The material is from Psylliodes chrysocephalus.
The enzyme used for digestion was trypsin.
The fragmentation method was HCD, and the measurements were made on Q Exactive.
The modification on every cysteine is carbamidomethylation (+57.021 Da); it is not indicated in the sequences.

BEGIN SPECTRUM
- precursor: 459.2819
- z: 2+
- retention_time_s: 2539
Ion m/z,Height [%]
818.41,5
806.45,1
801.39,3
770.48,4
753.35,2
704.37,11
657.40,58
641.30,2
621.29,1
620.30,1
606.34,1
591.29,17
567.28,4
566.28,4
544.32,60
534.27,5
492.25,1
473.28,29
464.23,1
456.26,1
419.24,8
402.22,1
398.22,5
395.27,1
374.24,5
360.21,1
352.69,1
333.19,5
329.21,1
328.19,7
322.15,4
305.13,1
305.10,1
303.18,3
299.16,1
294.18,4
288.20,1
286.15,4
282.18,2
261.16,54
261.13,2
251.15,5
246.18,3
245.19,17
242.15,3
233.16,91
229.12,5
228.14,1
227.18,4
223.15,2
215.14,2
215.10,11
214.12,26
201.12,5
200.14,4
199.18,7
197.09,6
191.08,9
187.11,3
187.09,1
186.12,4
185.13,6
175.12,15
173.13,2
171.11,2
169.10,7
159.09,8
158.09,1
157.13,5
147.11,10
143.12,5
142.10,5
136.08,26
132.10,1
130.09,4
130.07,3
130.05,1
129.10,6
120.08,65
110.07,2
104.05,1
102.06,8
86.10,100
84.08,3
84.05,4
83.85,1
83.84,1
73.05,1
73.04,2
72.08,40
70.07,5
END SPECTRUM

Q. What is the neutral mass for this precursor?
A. In daltons, 916.549, from (m/z − 1.00728) × 2.

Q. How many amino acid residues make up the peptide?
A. It has 8 residues.

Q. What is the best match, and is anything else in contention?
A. FLIAGLQR, 0.99

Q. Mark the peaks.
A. 175.12 y1, 303.18 y2, 473.28 y4, 544.32 y5, 657.40 y6, 261.16 b2, 374.24 b3, 158.09 y1-17, 286.15 y2-17, 456.26 y4-17, 233.16 a2, 143.12 int. GL-28, 157.13 int. IA-28, 171.11 int. GL, 185.13 int. IA, 199.18 int. LI-28, 227.18 int. LI, 242.15 int. LQ, 84.05 Q-17 immonium, 86.10 L/I immonium, 120.08 F immonium

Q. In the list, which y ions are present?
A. y1, y2, y4, y5 and y6.

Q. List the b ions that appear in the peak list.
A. b2 and b3.

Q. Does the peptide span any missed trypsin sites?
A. The peptide contains none.

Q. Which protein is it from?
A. Saposin B-type domain-containing protein (PSYICH_LOCUS11030, A0A9P0D3A0), residues 176 to 183.